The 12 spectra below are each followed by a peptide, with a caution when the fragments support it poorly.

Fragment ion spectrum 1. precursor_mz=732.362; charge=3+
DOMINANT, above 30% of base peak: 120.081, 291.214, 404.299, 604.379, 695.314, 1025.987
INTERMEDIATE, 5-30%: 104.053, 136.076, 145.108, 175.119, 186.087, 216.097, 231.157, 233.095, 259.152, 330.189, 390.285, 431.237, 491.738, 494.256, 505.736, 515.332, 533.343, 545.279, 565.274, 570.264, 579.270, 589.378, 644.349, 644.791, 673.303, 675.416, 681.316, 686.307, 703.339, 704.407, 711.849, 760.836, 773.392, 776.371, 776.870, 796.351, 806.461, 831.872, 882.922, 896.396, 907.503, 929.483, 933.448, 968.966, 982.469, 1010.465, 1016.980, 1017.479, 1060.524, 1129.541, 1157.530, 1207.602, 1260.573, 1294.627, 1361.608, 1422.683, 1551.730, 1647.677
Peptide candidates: unidentified

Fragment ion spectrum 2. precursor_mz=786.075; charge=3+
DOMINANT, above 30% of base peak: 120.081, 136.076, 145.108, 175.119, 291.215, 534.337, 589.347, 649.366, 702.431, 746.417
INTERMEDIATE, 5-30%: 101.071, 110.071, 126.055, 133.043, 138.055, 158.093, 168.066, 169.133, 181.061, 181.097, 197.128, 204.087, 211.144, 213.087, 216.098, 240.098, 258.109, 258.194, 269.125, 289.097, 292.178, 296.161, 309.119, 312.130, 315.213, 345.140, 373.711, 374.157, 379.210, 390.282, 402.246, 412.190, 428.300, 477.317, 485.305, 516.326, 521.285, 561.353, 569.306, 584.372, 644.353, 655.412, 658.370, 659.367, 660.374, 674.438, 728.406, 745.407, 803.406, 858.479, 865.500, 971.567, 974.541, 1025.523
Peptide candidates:
  [iTRAQ4plex]-FSPLLYC[Carbamidomethyl]QSQELPN[Deamidated]GSVK[iTRAQ4plex]: 0.90
Protein: Na(+)/H(+) exchange regulatory cofactor NHE-RF3 (Pdzk1, Q9JIL4)
Residues: 333-350
Organism: Mus musculus
Stretches of unproven order: P3-L4, Q8-L12
Annotated peaks: Imm-Q at 101.071, Imm-F at 120.081, Imm-C(cam) at 133.043, Imm-Y at 136.076, whole tag at 145.108, internal-PL at 211.144, internal-PN[Deamidated] at 213.087, internal-QS at 216.098, internal-QE-H2O at 240.098, internal-QE at 258.109, internal-C[Carbamidomethyl]Q at 289.097, y1+ at 291.215, b1+ at 292.178, internal-SQE at 345.140, y6++ at 373.711, b2+ at 379.210, y2+ at 390.282, y3+ at 477.317, y4-H2O+ at 516.326, y4+ at 534.337, a4+ at 561.353, b4+ at 589.347, y5+ at 649.366, a5+ at 674.438, b5+ at 702.431, y6-H2O+ at 728.406, y6+ at 746.417, b6+ at 865.500, b7+ at 1025.523

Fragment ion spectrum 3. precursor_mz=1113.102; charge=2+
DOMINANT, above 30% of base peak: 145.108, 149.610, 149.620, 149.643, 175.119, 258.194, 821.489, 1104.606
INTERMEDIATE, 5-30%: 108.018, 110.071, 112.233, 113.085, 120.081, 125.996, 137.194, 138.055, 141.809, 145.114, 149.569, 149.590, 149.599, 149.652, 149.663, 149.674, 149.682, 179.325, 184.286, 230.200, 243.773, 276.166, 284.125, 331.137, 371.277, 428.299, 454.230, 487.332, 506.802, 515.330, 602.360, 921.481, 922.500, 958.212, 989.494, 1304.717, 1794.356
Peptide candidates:
  [iTRAQ4plex]-IIGSSGFDSIPADLGVLYTR: 0.99
Protein: Saccharopine dehydrogenase-like oxidoreductase (Sccpdh, Q8R127)
Residues: 148-167
Organism: Mus musculus
Stretches of unproven order: G6-D8, S9-I10, P11-D13, L14-Y18
Annotated peaks: Imm-F at 120.081, whole tag at 145.108, y1+ at 175.119, a1+ at 230.200, b1+ at 258.194, y2+ at 276.166, internal-PAD at 284.125, b2+ at 371.277, b3+ at 428.299, internal-PADLG at 454.230, b4+ at 515.330, b5+ at 602.360, y7+ at 821.489, b8+ at 921.481, y10+ at 1104.606, y12+ at 1304.717

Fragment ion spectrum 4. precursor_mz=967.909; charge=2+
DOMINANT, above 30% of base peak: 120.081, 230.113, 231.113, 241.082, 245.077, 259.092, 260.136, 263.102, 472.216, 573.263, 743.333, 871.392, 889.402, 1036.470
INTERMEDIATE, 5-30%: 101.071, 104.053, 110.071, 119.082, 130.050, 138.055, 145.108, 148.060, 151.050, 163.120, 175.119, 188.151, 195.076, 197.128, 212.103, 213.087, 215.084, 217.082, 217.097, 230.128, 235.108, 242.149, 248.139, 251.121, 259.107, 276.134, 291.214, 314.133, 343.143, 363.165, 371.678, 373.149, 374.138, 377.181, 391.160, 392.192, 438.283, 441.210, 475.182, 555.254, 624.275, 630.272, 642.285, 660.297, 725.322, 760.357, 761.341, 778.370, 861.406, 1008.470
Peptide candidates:
  [iTRAQ4plex]-DPDTSTQFMTQFDEE: 0.99
Protein: Phosphatidylethanolamine-binding protein 4 (Pebp4, Q9D9G2)
Residues: 210-224
Organism: Mus musculus
Stretches of unproven order: P2-D3, M9-E14
Annotated peaks: Imm-Q at 101.071, Imm-M at 104.053, Imm-F at 120.081, y1-H2O+ at 130.050, whole tag at 145.108, y1+ at 148.060, internal-TQ-H2O at 212.103, internal-PD at 213.087, internal-DT at 217.082, internal-TQ at 230.113, internal-FD-CO at 235.108, internal-DE at 245.077, internal-QF-CO at 248.139, y2-H2O+ at 259.092, b1+ at 260.136, internal-FD at 263.102, internal-QF at 276.134, internal-PDT at 314.133, internal-TQF at 377.181, internal-QFD at 391.160, b3+ at 472.216, b4-H2O+ at 555.254, b4+ at 573.263, internal-PDTSTQ at 630.272, b5-H2O+ at 642.285, b5+ at 660.297, b6-H2O+ at 743.333, b6+ at 761.341, a7+ at 861.406, b7-H2O+ at 871.392, b7+ at 889.402, a8+ at 1008.470, b8+ at 1036.470

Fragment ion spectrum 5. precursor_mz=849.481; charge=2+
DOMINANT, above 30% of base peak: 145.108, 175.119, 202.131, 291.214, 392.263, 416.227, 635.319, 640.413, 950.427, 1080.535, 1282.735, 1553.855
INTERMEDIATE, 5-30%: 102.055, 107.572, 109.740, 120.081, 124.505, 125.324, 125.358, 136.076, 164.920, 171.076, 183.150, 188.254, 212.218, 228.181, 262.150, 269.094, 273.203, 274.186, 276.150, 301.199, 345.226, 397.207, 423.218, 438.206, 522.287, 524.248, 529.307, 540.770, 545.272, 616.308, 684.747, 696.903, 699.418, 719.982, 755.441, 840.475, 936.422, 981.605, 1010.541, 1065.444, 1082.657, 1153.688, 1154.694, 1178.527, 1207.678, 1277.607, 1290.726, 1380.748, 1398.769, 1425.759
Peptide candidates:
  [iTRAQ4plex]-GVDEATIIDILTK[iTRAQ4plex] and a sodium ion in place of a proton (+21.982 Da), position not fixed by the fragments: 0.90
Protein: Annexin A1 (Anxa1, P10107)
Residues: 59-71
Organism: Mus musculus
Annotated peaks: Imm-E at 102.055, whole tag at 145.108, b1+ at 202.131, a2+ at 273.203, y1-NH3+ at 274.186, y1+ at 291.214, b2+ at 301.199, y2+ at 392.263, b3+ at 416.227, b4+ at 545.272, b5+ at 616.308, y5+ at 755.441, prec-H2O++ at 840.475, y7+ at 981.605, b9+ at 1080.535, y8+ at 1082.657, y9+ at 1153.688, y9+ isotope at 1154.694, y10+ at 1282.735, y11-NH3+ at 1380.748

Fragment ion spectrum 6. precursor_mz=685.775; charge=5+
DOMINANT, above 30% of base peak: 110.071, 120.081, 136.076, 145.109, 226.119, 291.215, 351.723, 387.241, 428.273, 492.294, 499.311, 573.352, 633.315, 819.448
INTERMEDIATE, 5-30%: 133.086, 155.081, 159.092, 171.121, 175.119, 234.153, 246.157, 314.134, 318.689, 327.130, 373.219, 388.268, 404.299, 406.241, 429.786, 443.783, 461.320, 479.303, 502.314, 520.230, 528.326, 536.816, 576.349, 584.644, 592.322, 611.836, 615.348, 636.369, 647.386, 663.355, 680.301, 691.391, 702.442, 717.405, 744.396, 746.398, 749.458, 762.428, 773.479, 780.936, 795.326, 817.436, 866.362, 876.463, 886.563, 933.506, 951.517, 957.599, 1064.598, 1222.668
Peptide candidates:
  [iTRAQ4plex]-K[iTRAQ4plex]VADALAN[Deamidated]AAGHLDDLPGALSALSDLHAHK[iTRAQ4plex]: 0.98
Stretches of unproven order: K1-D4, A9-D15, P17-L20, S21-A22, S24-D25
Annotated peaks: Imm-H at 110.071, whole tag at 145.109, internal-PG at 155.081, internal-PGA at 226.119, y1+ at 291.215, y4++ at 318.689, b4++ at 351.723, b5++ at 387.241, y2+ at 428.273, b6++ at 443.783, b7++ at 479.303, y3+ at 499.311, b8++ at 536.816, b15+++ at 584.644, y10++ at 611.836, y4+ at 636.369, b4+ at 702.442, y5+ at 749.458, b5+ at 773.479, y14++ at 780.936, b15++ at 876.463, b6+ at 886.563, y7-H2O+ at 933.506, y7+ at 951.517, b7+ at 957.599, y8+ at 1064.598, y10+ at 1222.668

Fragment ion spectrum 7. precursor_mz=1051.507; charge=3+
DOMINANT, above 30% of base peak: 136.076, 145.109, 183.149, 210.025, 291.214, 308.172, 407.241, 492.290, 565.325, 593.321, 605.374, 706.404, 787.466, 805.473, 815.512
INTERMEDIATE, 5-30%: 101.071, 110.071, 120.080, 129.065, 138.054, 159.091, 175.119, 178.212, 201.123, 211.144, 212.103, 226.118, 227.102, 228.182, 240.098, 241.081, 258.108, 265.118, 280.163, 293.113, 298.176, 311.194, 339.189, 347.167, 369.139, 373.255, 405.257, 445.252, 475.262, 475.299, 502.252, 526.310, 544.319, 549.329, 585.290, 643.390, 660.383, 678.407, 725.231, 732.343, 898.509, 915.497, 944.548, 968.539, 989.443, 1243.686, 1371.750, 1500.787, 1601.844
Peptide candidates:
  [iTRAQ4plex]-VNSVVQGSPM[Oxidation]EVITETLNMDSGSQNQAR with an M+1 precursor: 0.45
  [iTRAQ4plex]-VNSVVQGSPMEVITETLNM[Oxidation]DSGSQNQAR with an M+1 precursor: 0.05
Positional isomers that this scan does not fully resolve.
Annotated peaks (first sequence): Imm-Q at 101.071, whole tag at 145.109, y1+ at 175.119, b3+ at 445.252, b4-H2O+ at 526.310, b4+ at 544.319, b5+ at 643.390, b8+ at 915.497, b13+ at 1500.787, b14+ at 1601.844

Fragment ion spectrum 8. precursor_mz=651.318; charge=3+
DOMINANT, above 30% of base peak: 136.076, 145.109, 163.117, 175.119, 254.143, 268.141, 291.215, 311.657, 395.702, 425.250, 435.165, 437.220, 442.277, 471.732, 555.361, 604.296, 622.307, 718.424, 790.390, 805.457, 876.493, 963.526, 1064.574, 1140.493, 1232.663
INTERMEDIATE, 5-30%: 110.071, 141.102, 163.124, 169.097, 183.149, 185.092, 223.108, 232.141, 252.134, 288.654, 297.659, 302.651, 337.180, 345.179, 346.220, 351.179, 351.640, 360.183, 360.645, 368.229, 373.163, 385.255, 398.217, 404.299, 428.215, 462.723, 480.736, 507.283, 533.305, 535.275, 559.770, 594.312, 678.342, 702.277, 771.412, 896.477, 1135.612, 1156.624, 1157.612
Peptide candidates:
  [iTRAQ4plex]-SPS[Phospho]HSPATSASYIGPIR: 0.80
  [iTRAQ4plex]-S[Phospho]PSHSPATSASYIGPIR: 0.15
Positional isomers that this scan does not fully resolve.
Protein: Alpha-N-acetylgalactosaminide alpha-2,6-sialyltransferase 2 (St6galnac2, C0J8I2)
Residues: 122-138
Organism: Mus musculus
Annotated peaks (first sequence): Imm-H at 110.071, Imm-Y at 136.076, internal-PA-CO at 141.102, whole tag at 145.109, internal-PA at 169.097, y1+ at 175.119, internal-SP at 185.092, b1+ at 232.141, b4-H3PO4++ at 268.141, b5-H3PO4++ at 311.657, b5-H2O++ at 351.640, b6-H3PO4++ at 360.183, b5++ at 360.645, y3-NH3+ at 368.229, y3+ at 385.255, b7-H3PO4++ at 395.702, b3-H3PO4+ at 398.217, y4-NH3+ at 425.250, internal-PATSA at 428.215, y4+ at 442.277, b4-H3PO4+ at 535.275, y5+ at 555.361, b5-H3PO4+ at 622.307, b5-H2O+ at 702.277, y6+ at 718.424, b7-H3PO4+ at 790.390, y7+ at 805.457, y8+ at 876.493, y9+ at 963.526, y10+ at 1064.574, y11+ at 1135.612, y12+ at 1232.663

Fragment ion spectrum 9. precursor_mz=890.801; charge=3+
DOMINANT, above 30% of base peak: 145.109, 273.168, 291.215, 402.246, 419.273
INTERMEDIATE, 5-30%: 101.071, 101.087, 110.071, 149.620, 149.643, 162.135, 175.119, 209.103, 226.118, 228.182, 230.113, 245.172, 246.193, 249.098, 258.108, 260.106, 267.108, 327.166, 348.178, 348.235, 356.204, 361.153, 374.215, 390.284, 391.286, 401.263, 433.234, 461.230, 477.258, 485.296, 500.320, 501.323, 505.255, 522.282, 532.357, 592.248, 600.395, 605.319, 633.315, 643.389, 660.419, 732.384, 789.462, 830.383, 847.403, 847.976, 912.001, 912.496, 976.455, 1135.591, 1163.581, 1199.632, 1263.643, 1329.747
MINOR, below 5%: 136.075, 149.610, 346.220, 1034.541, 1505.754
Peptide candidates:
  [iTRAQ4plex]-QTMQVDEHARPQTTLEQLQK[iTRAQ4plex] with an M+1 precursor: 0.85
Protein: 3-ketoacyl-CoA thiolase, mitochondrial (Acaa2, Q8BWT1)
Residues: 215-234
Organism: Mus musculus
Stretches of unproven order: H8-R10, P11-L15
Annotated peaks: Imm-Q at 101.071, Imm-H at 110.071, whole tag at 145.109, internal-HA at 209.103, internal-PQ at 226.118, internal-QT at 230.113, a1+ at 245.172, internal-EH-H2O at 249.098, internal-EQ at 258.108, internal-MQ at 260.106, internal-EH at 267.108, b1+ at 273.168, y1+ at 291.215, internal-PQT at 327.166, a2+ at 346.220, b2-H2O+ at 356.204, internal-TMQ at 361.153, b2+ at 374.215, y2-H2O+ at 401.263, y2-NH3+ at 402.246, y2+ at 419.273, a3+ at 477.258, b3+ at 505.255, y3+ at 532.357, a4+ at 605.319, b4+ at 633.315, y4-NH3+ at 643.389, y4+ at 660.419, b5+ at 732.384, y5+ at 789.462, b6-NH3+ at 830.383, b6+ at 847.403, y14++ at 912.001, y14++ isotope at 912.496, b7+ at 976.455, y10+ at 1329.747

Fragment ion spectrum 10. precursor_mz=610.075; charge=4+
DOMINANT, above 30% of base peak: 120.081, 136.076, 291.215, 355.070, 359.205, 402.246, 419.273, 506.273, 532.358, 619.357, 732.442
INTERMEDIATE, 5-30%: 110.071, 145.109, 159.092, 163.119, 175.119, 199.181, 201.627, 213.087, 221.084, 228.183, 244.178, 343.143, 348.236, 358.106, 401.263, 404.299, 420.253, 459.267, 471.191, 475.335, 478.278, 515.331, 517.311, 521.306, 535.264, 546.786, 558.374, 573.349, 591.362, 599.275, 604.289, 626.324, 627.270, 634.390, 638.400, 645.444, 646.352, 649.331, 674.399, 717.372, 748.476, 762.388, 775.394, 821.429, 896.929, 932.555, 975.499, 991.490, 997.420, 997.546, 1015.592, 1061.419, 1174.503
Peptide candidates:
  [iTRAQ4plex]-VDFILPMNFHM[Oxidation]TGELLQK[iTRAQ4plex]: 0.55
  [iTRAQ4plex]-VDFILPM[Oxidation]NFHMTGELLQK[iTRAQ4plex]: 0.35
  [iTRAQ4plex]-VDFILP[Oxidation]MNFHMTGELLQK[iTRAQ4plex]: 0.10
Positional isomers that this scan does not fully resolve.
Protein: Serine protease inhibitor Kazal-type 8 (Spink8, Q09TK9)
Residues: 22-39
Organism: Mus musculus
Annotated peaks (first sequence): Imm-H at 110.071, Imm-F at 120.081, whole tag at 145.109, y2-NH3++ at 201.627, b1+ at 244.178, y1+ at 291.215, internal-PMN at 343.143, b2+ at 359.205, y2-H2O+ at 401.263, y2-NH3+ at 402.246, y2+ at 419.273, a3+ at 478.278, b3+ at 506.273, y3-NH3+ at 515.331, y3+ at 532.358, a4+ at 591.362, b4+ at 619.357, internal-PMNFH at 627.270, y4+ at 645.444, b5+ at 732.442, b14++ at 896.929, y7+ at 932.555, y8-CH4SO+ at 1015.592

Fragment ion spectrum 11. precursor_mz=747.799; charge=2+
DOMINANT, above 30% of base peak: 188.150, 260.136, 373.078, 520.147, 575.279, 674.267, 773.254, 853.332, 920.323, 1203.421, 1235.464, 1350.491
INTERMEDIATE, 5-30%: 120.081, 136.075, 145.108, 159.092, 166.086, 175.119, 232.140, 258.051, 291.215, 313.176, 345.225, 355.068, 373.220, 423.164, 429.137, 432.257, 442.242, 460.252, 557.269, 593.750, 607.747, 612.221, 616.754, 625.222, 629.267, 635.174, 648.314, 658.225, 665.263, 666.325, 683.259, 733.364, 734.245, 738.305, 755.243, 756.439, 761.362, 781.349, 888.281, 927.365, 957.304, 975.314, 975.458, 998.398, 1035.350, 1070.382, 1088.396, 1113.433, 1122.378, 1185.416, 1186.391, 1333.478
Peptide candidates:
  [iTRAQ4plex]-DLSDWVDGC[Carbamidomethyl]DF + a sodium ion in place of a proton (+21.982 Da) (site open): 0.90
Protein: Sperm acrosome membrane-associated protein 3 (Spaca3, Q9D9X8)
Residues: 211-221
Organism: Mus musculus
Annotated peaks: Imm-F at 120.081, whole tag at 145.108, Imm-W at 159.092, y1+ at 166.086, a1+ at 232.140, b1+ at 260.136, a2+ at 345.225, internal-GC[Carbamidomethyl]D[Cation:Na] at 355.068, b2+ at 373.220, a3+ at 432.257, b3-H2O+ at 442.242, b3+ at 460.252, y4+ at 520.147, b4-H2O+ at 557.269, b4+ at 575.279, y5+ at 635.174, a5+ at 733.364, y6+ at 734.245, b5+ at 761.362, y7+ at 920.323, b7+ at 975.458, y8+ at 1035.350, y9+ at 1122.378, y10+ at 1235.464

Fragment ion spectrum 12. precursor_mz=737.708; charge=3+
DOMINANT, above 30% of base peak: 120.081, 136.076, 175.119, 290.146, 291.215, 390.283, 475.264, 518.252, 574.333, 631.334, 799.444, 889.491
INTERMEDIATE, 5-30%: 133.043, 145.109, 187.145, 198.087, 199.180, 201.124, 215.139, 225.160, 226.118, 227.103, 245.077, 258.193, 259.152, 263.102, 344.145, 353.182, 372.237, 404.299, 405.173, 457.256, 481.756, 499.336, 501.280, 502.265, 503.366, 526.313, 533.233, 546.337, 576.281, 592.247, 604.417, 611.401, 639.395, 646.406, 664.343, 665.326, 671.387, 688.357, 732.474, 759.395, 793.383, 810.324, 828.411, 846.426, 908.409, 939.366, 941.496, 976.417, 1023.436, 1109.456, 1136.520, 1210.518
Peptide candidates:
  [iTRAQ4plex]-TTQVPQYILDDFIQN[Deamidated]DR: 0.99
Protein: ATP-dependent RNA helicase A (Dhx9, O70133)
Residues: 420-436
Organism: Mus musculus
Stretches of unproven order: T1-Q3, Y7-I8, F12-I13
Annotated peaks: Imm-F at 120.081, Imm-Y at 136.076, whole tag at 145.109, y1+ at 175.119, y2+ at 290.146, internal-LDD at 344.145, y3+ at 405.173, b3-H2O+ at 457.256, b3+ at 475.264, internal-PQYI at 502.265, y4+ at 533.233, a4+ at 546.337, b4+ at 574.333, b5+ at 671.387, y6+ at 793.383, b6+ at 799.444, y7+ at 908.409, y8+ at 1023.436, y9+ at 1136.520

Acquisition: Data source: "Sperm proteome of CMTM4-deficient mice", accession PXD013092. Source organism: Mus musculus. Experimental condition: material: sperm; itraq mix: Cmtm4 knockout and wild type. Proteins were proteolysed with trypsin. Instrument = Q Exactive.